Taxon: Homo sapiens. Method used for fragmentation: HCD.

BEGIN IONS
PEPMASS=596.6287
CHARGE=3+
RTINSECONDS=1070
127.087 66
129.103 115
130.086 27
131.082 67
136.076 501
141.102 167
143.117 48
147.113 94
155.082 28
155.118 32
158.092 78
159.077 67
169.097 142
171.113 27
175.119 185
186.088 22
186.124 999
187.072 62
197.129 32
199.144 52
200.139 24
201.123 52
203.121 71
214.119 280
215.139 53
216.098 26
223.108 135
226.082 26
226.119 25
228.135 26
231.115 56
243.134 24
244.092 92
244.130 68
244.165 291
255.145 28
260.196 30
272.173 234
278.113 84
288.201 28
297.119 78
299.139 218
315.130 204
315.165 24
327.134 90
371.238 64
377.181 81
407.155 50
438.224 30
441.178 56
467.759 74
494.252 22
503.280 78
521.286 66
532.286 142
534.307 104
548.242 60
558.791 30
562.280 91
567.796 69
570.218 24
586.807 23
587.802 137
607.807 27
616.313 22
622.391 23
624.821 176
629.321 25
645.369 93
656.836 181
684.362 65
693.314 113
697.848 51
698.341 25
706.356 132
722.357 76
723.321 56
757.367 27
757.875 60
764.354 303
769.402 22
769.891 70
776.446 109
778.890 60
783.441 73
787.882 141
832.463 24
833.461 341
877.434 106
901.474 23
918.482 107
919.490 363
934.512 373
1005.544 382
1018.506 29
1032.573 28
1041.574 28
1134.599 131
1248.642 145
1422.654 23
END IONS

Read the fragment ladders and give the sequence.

Charge 3+ and m/z 596.6287 put the neutral mass of the precursor at 1786.864 Da.

y fragments, read from the C-terminus, starting with one water and one proton (19.018):
y1 175.119: +156.101 = R
y2 272.173: +97.054 = P
y3 371.238: +99.065 = V
y4 534.307: +163.069 = Y
y6 776.446: +242.139 = a gap that fits E + L/I, or K + N (order open)
y7 833.461: +57.015 = G
y8 934.512: +101.051 = T
y9 1005.544: +71.032 = A
y10 1134.599: +129.055 = E
y11 1248.642: +114.043 = N
Spacing between the final y ion and MH+: 539.23 = a stretch of undetermined residues

b ions: N-terminus first, starting mass one proton (1.007):
b2 214.119: +213.112 = a gap that fits G + R, or N + V (order open)
b3 377.181: +163.062 = Y

Between the cleavages of b 377.181 and y 1248.642, by the precursor mass: 163.06 = Y

From these steps alone: {213.112}YYNEATG{242.139}YVPR.

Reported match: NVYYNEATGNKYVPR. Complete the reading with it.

213.112 = NV (calculated 213.111)
242.139 = NK (calculated 242.138)
Whole peptide: calculated 1786.864 Da, measured 1786.864.

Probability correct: 99%
Fragment ions: 175.12 [y(1)], 272.17 [y(2)], 371.24 [y(3)], 186.12 [y(3)++], 534.31 [y(4)], 776.45 [y(6)], 833.46 [y(7)], 934.51 [y(8)], 467.76 [y(8)++], 1005.54 [y(9)], 503.28 [y(9)++], 1134.60 [y(10)], 567.80 [y(10)++], 1248.64 [y(11)], 624.82 [y(11)++], 706.36 [y(12)++], 787.88 [y(13)++], 214.12 [b(2)], 377.18 [b(3)], 158.09 [y(1)-NH3], 255.15 [y(2)-NH3], 645.37 [y(5)-NH3], 558.79 [y(10)-H2O++], 616.31 [y(11)-NH3++], 697.85 [y(12)-NH3++], 778.89 [y(13)-H2O++], 131.08 [int(TG-CO)], 159.08 [int(TG)], 197.13 [int(VP)], 216.10 [int(NE-CO)], 226.08 [int(NE-H2O)], 244.09 [int(NE)], 278.11 [int(YN)], 297.12 [int(NEA-H2O)], 299.14 [int(YY-CO)], 315.13 [int(NEA)], 327.13 [int(YY)], 407.16 [int(YNE)], 441.18 [int(YYN)], 570.22 [int(YYNE)], 136.08 [immonium Y]